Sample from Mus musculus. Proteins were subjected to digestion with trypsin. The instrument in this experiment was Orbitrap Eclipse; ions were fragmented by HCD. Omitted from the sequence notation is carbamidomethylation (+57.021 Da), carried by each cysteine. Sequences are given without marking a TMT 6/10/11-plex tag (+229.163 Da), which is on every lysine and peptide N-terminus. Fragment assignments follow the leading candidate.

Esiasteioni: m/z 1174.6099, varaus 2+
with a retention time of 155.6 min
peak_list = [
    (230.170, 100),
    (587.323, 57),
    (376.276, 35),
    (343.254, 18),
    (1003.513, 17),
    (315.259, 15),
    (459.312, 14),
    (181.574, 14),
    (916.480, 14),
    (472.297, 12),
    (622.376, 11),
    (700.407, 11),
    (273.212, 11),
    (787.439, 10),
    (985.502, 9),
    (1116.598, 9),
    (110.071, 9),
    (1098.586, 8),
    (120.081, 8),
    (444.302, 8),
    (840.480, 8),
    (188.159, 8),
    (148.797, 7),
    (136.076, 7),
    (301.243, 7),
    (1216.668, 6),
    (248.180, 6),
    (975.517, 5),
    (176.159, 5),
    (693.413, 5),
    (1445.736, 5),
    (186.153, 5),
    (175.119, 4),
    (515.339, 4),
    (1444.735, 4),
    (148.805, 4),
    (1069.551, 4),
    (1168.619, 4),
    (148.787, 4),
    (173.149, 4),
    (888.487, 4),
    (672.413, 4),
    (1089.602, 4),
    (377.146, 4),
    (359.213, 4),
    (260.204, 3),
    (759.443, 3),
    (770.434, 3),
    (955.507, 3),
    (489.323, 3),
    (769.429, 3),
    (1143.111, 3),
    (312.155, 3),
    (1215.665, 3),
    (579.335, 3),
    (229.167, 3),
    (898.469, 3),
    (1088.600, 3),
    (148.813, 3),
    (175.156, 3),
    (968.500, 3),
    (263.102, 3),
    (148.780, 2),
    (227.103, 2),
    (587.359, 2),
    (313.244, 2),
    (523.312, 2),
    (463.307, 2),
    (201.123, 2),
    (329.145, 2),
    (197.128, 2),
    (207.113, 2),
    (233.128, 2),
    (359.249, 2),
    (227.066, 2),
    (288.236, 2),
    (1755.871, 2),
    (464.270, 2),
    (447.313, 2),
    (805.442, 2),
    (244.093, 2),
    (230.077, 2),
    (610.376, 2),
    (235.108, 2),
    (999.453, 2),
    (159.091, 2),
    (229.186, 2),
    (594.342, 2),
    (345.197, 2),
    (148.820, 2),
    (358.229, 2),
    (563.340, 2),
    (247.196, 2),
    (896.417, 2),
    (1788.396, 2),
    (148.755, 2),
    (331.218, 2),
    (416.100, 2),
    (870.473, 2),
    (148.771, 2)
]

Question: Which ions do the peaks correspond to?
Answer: y1 (376.28), y2 (523.31), b1 (343.25), b2 (472.30), b3 (587.32), b4 (700.41), b5 (787.44), b6 (916.48), b7 (1003.51), b8 (1116.60), b9 (1215.67), b11 (1444.74), y1-NH3 (359.25), y2-CH4SO (459.31), y3-CH4SO (622.38), y4-CH4SO (693.41), y5-CH4SO (840.48), y6-CH4SO (955.51), y7-CH4SO (1069.55), y8-CH4SO (1168.62), b5-H2O (769.43), b6-H2O (898.47), b7-H2O (985.50), b8-H2O (1098.59), a1 (315.26), a2 (444.30), a4 (672.41), a5 (759.44), a6 (888.49), a7 (975.52), a8 (1088.60), int LS (201.12), int AY-CO (207.11), int ND (230.08), int AY (235.11), int DF (263.10), int VND (329.15), int NDF (377.15), imm F (120.08), imm Y (136.08), cleaved tag (230.17), a8 13C (1089.60), b11 13C (1445.74)

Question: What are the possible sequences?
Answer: LEDLSESIVNDFAYM[Oxidation]K (near certain)

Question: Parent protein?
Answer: Transmembrane emp24 domain-containing protein 10 (Tmed10, Q9D1D4), residues 154 to 169.